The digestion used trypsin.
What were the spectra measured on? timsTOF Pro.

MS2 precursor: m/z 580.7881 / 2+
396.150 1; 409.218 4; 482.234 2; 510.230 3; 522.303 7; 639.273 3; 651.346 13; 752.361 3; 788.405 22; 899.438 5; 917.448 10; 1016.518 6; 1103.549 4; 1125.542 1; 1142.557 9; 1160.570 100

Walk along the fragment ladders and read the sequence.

The precursor appears at m/z 580.7881 with charge 2+; its neutral mass is 1159.562 Da.

Reading the y ions from the C-terminus, with water plus a proton (19.018) as the start:
y(n) 409.218: +390.200 = a gap that this step does not resolve
y(n) 522.303: +113.085 = L/I
y(n) 651.346: +129.043 = E
y(n) 788.405: +137.059 = H
y(n) 917.448: +129.043 = E
y(n) 1016.518: +99.070 = V
y(n) 1103.549: +87.031 = S
How far from the last y ion to MH+? 57.02 = G

b ladder, starting at 1.007 for a proton, read from the N-terminus:
b(n) 510.230: +509.223 = a gap that this step does not resolve
b(n) 639.273: +129.043 = E
b(n) 752.361: +113.088 = L/I
What remains between the final b ion and the whole peptide (MH+, less water)? 390.20 = a gap that this step does not resolve

These singly charged ions give only part of the sequence: GSVEHEL[gap 390.200]. Each L may be isoleucine.

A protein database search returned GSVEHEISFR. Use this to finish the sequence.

Gap 390.200 -> SFR (390.202)
Peptide mass: 1159.562 Da (calculated).

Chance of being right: 0.99
Fragment assignments: 396.150 -> internal EHE; 409.218 -> y3+; 482.234 -> a5+; 510.230 -> b5+; 522.303 -> y4+; 639.273 -> b6+; 651.346 -> y5+; 752.361 -> b7+; 788.405 -> y6+; 899.438 -> y7-H2O+; 917.448 -> y7+; 1016.518 -> y8+; 1103.549 -> y9+; 1160.570 -> precursor+